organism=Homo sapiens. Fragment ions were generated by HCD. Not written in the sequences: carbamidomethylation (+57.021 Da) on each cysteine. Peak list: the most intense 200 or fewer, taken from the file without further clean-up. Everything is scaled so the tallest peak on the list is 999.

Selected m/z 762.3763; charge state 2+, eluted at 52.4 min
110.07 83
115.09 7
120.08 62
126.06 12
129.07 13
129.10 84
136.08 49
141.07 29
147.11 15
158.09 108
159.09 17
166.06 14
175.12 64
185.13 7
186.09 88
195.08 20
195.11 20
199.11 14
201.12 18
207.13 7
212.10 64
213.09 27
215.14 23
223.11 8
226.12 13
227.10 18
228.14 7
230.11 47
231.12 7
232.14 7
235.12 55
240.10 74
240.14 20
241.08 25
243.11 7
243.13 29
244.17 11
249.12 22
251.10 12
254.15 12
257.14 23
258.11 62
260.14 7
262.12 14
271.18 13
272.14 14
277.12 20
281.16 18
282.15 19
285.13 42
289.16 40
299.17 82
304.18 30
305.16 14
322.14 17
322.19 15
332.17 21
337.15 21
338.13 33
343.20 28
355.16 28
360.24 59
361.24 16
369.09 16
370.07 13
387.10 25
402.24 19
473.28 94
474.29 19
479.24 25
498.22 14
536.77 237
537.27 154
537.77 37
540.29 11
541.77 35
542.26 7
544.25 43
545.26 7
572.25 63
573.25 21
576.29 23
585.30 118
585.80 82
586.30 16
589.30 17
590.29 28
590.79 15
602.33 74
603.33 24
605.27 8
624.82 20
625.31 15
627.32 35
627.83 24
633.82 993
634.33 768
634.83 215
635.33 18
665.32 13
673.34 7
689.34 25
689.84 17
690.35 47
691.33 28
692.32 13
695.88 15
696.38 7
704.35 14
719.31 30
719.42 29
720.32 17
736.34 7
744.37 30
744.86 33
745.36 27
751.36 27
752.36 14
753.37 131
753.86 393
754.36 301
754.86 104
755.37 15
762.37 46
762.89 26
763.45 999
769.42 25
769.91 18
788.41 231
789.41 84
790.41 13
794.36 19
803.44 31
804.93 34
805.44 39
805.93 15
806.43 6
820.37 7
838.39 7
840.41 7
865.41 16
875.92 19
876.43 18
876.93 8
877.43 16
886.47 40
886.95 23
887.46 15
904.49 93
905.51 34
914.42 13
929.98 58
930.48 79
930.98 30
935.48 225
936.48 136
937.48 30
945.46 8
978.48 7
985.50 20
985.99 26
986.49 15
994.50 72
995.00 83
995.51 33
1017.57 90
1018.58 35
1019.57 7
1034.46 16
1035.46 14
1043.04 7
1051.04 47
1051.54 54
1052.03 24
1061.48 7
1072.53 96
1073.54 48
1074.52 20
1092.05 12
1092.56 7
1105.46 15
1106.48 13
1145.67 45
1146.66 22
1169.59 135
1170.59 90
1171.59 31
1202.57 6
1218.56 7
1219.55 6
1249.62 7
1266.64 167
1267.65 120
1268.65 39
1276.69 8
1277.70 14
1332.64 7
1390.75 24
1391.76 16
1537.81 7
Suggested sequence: QEPPHFWEALGGR (confidence 0.99)
Modifications: none; Elemental formula: C70H98N20O19; Theoretical neutral mass: 1522.7317 Da; Explained intensity: 63%; Bonds covered: 11 of 12; Protein match: Villin-like protein (VILL, O15195); Protein positions: 582-594; Species: Homo sapiens; Order not fixed by the main ion series: Q1-E2
Fragment assignments: 110.07 -> Imm-H | 120.08 -> Imm-F | 158.09 -> y1-NH3 | 159.09 -> Imm-W | 175.12 -> y1 | 185.13 -> int. AL | 195.11 -> int. PP | 199.11 -> int. EP-CO | 207.13 -> int. PH-CO | 227.10 -> int. EP | 228.14 -> int. LGG | 230.11 -> a2 | 231.12 -> a2 isotope | 232.14 -> y2 | 235.12 -> int. PH | 240.10 -> b2-H2O | 241.08 -> b2-NH3 | 257.14 -> int. HF-CO | 258.11 -> b2 | 272.14 -> y3-NH3 | 285.13 -> int. HF | 289.16 -> y3 | 299.17 -> int. ALGG | 332.17 -> int. PPH | 337.15 -> b3-H2O | 338.13 -> b3-NH3 | 355.16 -> b3 | 402.24 -> y4 | 473.28 -> y5 | 474.29 -> y5 isotope | 479.24 -> int. PPHF | 536.77 -> y9++ | 537.27 -> y9++ isotope | 537.77 -> y9++ 2nd isotope | 572.25 -> b5-NH3 | 573.25 -> b5-NH3 isotope | 576.29 -> y10-H2O++ | 585.30 -> y10++ | 585.80 -> y10++ isotope | 586.30 -> y10++ 2nd isotope | 602.33 -> y6 | 603.33 -> y6 isotope | 624.82 -> y11-H2O++ | 625.31 -> y11-H2O++ isotope | 633.82 -> y11++ | 634.33 -> y11++ isotope | 634.83 -> y11++ 2nd isotope | 635.33 -> y11++ 3rd isotope | 665.32 -> int. PPHFW | 689.34 -> y12-H2O++ | 689.84 -> y12-H2O++ isotope | 719.31 -> b6-NH3 | 720.32 -> b6-NH3 isotope | 736.34 -> b6 | 753.37 -> parent-H2O++ | 753.86 -> parent-NH3++ | 754.36 -> parent-NH3++ isotope | 754.86 -> parent-NH3++ 2nd isotope | 755.37 -> parent-NH3++ 3rd isotope | 762.37 -> parent++ | 788.41 -> y7 | 789.41 -> y7 isotope | 790.41 -> y7 2nd isotope | 794.36 -> int. PPHFWE | 935.48 -> y8 | 936.48 -> y8 isotope | 937.48 -> y8 2nd isotope | 1072.53 -> y9 | 1073.54 -> y9 isotope | 1169.59 -> y10 | 1170.59 -> y10 isotope | 1171.59 -> y10 2nd isotope | 1218.56 -> b10-NH3 | 1249.62 -> y11-NH3 | 1266.64 -> y11 | 1267.65 -> y11 isotope | 1268.65 -> y11 2nd isotope